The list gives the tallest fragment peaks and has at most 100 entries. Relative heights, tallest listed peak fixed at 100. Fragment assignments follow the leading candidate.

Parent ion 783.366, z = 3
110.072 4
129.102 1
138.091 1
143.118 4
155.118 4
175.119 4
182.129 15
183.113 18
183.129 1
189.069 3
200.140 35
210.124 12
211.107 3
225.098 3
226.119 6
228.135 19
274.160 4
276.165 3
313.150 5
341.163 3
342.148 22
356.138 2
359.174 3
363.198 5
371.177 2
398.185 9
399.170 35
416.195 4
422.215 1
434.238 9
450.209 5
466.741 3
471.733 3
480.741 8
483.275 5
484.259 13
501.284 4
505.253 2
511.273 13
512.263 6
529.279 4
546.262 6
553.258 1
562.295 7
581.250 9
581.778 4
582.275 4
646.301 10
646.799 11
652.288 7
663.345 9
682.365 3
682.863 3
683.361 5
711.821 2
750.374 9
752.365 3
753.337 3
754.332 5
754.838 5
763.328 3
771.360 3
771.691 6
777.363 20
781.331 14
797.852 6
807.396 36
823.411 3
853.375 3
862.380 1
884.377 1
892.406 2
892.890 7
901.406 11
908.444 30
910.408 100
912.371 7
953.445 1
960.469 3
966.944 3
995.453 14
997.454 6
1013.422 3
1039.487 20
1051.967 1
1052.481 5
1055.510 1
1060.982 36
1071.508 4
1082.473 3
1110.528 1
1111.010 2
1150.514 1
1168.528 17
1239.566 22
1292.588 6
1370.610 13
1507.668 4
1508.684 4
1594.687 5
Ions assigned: 110.072 H immonium, 175.119 y1, 189.069 internal-MG, 200.140 a2, 210.124 b2-H2O, 211.107 b2-NH3, 225.098 internal-SH, 226.119 internal-PQ, 228.135 b2, 276.165 y2, 313.150 internal-PQS, 341.163 b3-H2O, 342.148 b3-NH3, 356.138 internal-SHM, 359.174 b3, 363.198 y3, 398.185 b4-H2O, 399.170 b4-NH3, 416.195 b4, 434.238 y4, 450.209 internal-PQSH, 480.741 b9-H2O++, 501.284 a5, 511.273 b5-H2O, 512.263 b5-NH3, 529.279 b5, 546.262 b10-H2O++, 562.295 y5, 581.250 internal-PQSHM, 581.778 b11-H2O++, 582.275 b11-NH3++, 646.301 b12-H2O++, 646.799 b12-NH3++, 652.288 internal-PQSHMA, 663.345 y6, 711.821 b13-H2O++, 750.374 y7, 754.332 y14++, 754.838 y14++ isotope, 771.360 b14++, 777.363 prec-H2O+++, 797.852 y15++, 807.396 y8, 823.411 b8-H2O, 853.375 y16-NH3++, 901.406 y17-H2O++, 908.444 y9, 910.408 y17++, 960.469 b9-H2O, 966.944 y18++, 995.453 y19++, 1039.487 y10, 1051.967 y20-H2O++, 1052.481 y20-NH3++, 1060.982 y20++, 1110.528 y21++, 1150.514 y11-H2O, 1168.528 y11, 1239.566 y12, 1292.588 b12-NH3, 1370.610 y13, 1507.668 y14, 1508.684 y14 isotope, 1594.687 y15
Likeliest peptide: QVMGIPQSHMAEMTGSTQASTR
Match confidence: 99%
Alternatives: none in contention
Theoretical neutral mass: 2347.0719 Da | Intensity explained: 81% | Bond coverage: 20 of 21 | From protein: Fanconi anemia group M protein (FANCM, Q8IYD8) | Species: Homo sapiens | Observed mass: 2347.076 Da

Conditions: Taxonomy: Homo sapiens. Fragmentation was carried out by HCD.